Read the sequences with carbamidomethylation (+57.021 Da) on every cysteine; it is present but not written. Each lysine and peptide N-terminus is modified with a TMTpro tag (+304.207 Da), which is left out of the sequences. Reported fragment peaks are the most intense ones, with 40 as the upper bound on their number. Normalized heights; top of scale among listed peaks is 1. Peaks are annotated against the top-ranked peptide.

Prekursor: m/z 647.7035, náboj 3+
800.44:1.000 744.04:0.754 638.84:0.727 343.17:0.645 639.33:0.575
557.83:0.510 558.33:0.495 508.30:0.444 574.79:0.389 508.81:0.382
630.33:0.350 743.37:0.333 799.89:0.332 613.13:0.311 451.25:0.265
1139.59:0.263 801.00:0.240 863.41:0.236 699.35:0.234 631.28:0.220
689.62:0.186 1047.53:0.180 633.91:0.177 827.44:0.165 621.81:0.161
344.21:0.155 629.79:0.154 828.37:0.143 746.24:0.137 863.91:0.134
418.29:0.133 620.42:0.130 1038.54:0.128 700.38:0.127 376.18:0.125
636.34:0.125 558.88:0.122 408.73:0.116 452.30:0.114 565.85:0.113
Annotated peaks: 343.17 y3 | 376.18 a1 | 557.83 b8++ | 613.13 b9-H2O++ | 621.81 b9++ | 699.35 y7 | 700.38 y7 isotope | 743.37 b12++ | 800.44 b13++ | 827.44 y8
Proposed sequence: VALDIQAVQGDALPQV 0.60

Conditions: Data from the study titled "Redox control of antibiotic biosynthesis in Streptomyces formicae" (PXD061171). Material from Streptomyces formicae was analysed. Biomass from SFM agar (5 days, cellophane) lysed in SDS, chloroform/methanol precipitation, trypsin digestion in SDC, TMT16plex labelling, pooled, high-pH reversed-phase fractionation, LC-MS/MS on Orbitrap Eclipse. Sample conditions: material: whole-cell biomass; medium: SFM agar; time: 5 days growth. Protease: trypsin. Fragmentation by CID; spectra measured on Orbitrap Eclipse. Fragment tolerance: 0.5 m/z.